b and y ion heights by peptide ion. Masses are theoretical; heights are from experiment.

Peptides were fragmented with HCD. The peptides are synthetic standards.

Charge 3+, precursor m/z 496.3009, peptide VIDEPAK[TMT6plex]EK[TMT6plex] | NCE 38
213.160 10 b2
328.187 9 b3
376.276 9 y1
431.792 8 y3++
467.310 13 y4++
505.318 7 y2
515.837 100 y5++
580.358 28 y6++
637.871 76 y7++
694.414 8 y8++
933.613 1 y4

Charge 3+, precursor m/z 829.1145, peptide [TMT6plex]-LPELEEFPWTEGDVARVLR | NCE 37
175.119 48 y1
288.203 4 y2
307.708 2 y5++
343.254 100 b1
357.243 60 y6++
387.271 8 y3
414.756 2 y7++
440.307 2 b2
443.267 26 y8++
507.788 4 y9++
558.312 4 y10++
569.350 26 b3
682.434 18 b4
699.878 36 y12++
713.478 18 y6
773.412 26 y13++
811.476 34 b5
837.934 14 y14++
885.526 10 y8
902.455 4 y15++
940.519 56 b6
958.997 12 y16++
1014.569 4 y9
1023.518 4 y17++
1050.036 4 b16++
1072.045 68 y18++
1087.587 24 b7
1115.617 4 y10
1156.112 6 b18++
1398.749 6 y12

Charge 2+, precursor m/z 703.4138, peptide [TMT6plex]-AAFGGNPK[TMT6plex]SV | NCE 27
301.207 81 b1
372.244 86 b2
387.240 3 y5++
519.313 52 b3
562.376 3 y3
576.334 16 b4
601.358 100 b8++
633.356 13 b5
644.874 77 b9++
659.429 66 y4
747.399 54 b6
773.472 8 y5
887.515 38 y7
1034.583 28 y8
1105.620 29 y9

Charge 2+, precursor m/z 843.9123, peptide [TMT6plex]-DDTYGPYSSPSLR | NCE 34
175.119 50 y1
288.203 6 y2
345.197 38 b1
460.224 100 b2
472.288 22 y4
559.320 12 y5
561.272 33 b3
646.352 10 y6
724.335 34 b4
781.357 52 b5
809.415 3 y7
878.409 3 b6
906.468 23 y8
963.489 44 y9
1041.473 16 b7
1126.553 22 y10
1128.505 15 b8
1215.537 24 b9
1227.600 61 y11
1342.627 27 y12
1399.621 5 b11
1512.706 8 b12

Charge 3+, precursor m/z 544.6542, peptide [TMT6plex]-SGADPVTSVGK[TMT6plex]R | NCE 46
175.119 19 y1
295.203 1 y3++
317.202 7 b1
344.737 2 y4++
374.224 7 b2
388.253 2 y5++
438.777 3 y6++
445.261 17 b3
488.311 10 y7++
536.837 31 y8++
560.288 100 b4
589.398 3 y3
594.351 1 y9++
657.341 7 b5
688.467 2 y4
729.422 2 b11++
756.409 4 b6
775.499 5 y5
857.457 1 b7
876.546 10 y6
944.489 2 b8
975.615 2 y7
1072.668 7 y8

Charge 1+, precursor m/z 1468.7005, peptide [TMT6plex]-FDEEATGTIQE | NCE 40
276.119 2 y2
377.239 24 b1
492.266 100 b2
621.308 47 b3
750.351 52 b4
821.388 19 b5
922.436 6 b6
979.457 7 b7
1080.505 2 b8

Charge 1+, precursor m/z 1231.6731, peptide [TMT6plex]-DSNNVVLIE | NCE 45
345.197 42 b1
432.229 20 b2
546.272 45 b3
660.315 100 b4
759.383 25 b5
858.452 5 b6

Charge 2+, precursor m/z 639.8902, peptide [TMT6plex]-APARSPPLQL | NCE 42
132.102 10 y1
260.160 15 y2
301.207 100 b1
356.719 13 b5++
373.245 2 y3
398.260 5 b2
405.245 8 b6++
405.745 2 y7++
453.772 26 b7++
469.297 23 b3
470.297 20 y4
510.314 21 b8++
567.350 95 y5
574.343 22 b9++
625.398 16 b4
654.382 6 y6
712.430 6 b5
810.483 3 y7
881.520 3 y8
906.536 2 b7
978.573 57 y9
1019.620 5 b8

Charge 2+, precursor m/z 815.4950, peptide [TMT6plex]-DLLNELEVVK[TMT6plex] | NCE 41
345.197 83 b1
376.276 95 y1
458.281 49 b2
475.344 32 y2
571.365 100 b3
574.413 22 y3
685.408 32 b4
703.455 13 y4
814.451 40 b5
816.539 12 y5
927.535 25 b6
945.582 4 y6
1056.578 31 b7
1059.625 15 y7
1155.646 9 b8
1172.709 6 y8
1254.714 4 b9

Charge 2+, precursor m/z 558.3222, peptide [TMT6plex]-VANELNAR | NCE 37
175.119 100 y1
246.156 10 y2
329.239 37 b1
360.199 6 y3
400.276 20 b2
473.283 32 y4
514.319 26 b3
602.326 9 y5
643.361 98 b4
716.369 14 y6
756.445 35 b5
787.406 65 y7
870.488 38 b6
941.525 26 b7

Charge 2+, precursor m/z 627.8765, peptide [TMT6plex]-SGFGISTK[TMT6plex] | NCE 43
317.202 54 b1
374.224 54 b2
376.276 77 y1
477.323 45 y2
521.292 48 b3
564.355 83 y3
578.314 100 b4
677.440 13 y4
691.398 40 b5
734.461 31 y5
778.430 25 b6
879.477 6 b7
881.529 7 y6
938.551 18 y7

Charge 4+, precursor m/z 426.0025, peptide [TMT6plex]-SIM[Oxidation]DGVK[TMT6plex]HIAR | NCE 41
175.119 69 y1
246.156 39 y2
248.653 24 y4++
285.190 6 y5+++
317.202 87 b1
337.220 5 y7+++
359.240 59 y3
375.563 2 y8+++
427.282 49 y5++
430.286 100 b2
476.816 7 y6++
496.299 44 y4
505.327 35 y7++
562.841 16 y8++
577.322 7 b3
603.352 1 b7++
692.349 5 b4
749.370 5 b5

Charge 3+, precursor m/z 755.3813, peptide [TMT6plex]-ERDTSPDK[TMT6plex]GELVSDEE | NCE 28
148.060 17 y1
258.161 3 b2++
277.103 7 y2
315.674 57 b3++
359.213 3 b1
366.198 13 b4++
409.714 17 b5++
479.162 13 y4
515.754 100 b7++
630.341 7 b3
694.383 17 b8++
723.862 20 y11++
787.415 40 b10++
843.957 30 b11++
893.491 37 b12++
937.007 10 b13++
953.466 7 y15++
994.520 23 b14++
1030.500 7 b7
1059.042 10 b15++
1234.636 23 y9
1634.796 7 y13

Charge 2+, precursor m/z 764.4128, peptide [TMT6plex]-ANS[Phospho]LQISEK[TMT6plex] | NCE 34
301.207 81 b1
376.276 100 y1
415.250 73 b2
417.250 1 y5++
505.318 28 y2
582.249 2 b3
592.350 91 y3
705.434 50 y4
823.391 11 b5
833.493 23 y5
936.475 4 b6
946.577 23 y6
1152.550 2 b8